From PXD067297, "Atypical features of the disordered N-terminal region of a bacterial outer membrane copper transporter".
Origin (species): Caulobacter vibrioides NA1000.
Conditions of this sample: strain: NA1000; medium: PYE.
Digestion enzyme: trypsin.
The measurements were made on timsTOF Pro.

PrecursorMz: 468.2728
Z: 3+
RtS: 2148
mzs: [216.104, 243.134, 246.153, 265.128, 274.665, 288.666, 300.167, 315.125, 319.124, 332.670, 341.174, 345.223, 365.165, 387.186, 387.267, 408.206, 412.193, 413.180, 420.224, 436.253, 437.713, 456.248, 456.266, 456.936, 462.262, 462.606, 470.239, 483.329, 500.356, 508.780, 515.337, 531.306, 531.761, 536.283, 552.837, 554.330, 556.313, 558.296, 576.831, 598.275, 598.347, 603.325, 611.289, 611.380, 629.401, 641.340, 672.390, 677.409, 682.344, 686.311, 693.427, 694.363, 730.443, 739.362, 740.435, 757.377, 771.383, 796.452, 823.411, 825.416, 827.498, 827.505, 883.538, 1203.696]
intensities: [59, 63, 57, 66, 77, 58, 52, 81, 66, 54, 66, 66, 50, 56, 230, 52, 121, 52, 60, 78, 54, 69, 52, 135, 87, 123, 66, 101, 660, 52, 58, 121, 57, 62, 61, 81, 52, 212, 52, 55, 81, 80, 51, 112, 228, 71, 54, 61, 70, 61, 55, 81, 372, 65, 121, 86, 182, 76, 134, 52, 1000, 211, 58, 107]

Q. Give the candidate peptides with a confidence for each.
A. {"QATFKPTELLVR": 0.99}

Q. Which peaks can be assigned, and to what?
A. 387.267 (y3) | 500.356 (y4) | 629.401 (y5) | 730.443 (y6) | 827.498 (y7) | 1203.696 (y10) | 288.666 (b5++) | 508.780 (b9++) | 483.329 (y4-NH3) | 611.380 (y5-H2O) | 558.296 (b5-H2O) | 757.377 (b7-NH3) | 556.313 (b10-H2O++) | 462.262 (prec-H2O+++) | 462.606 (prec-NH3+++) | 456.248 (internal-KPTE)
Further peaks fit a co-eluting peptide: IEYWGLR, charge 2, m/z 468.75; its peaks: 243.134 (b2) | 345.223 (y3) | 531.306 (y4) | 694.363 (y5) | 823.411 (y6)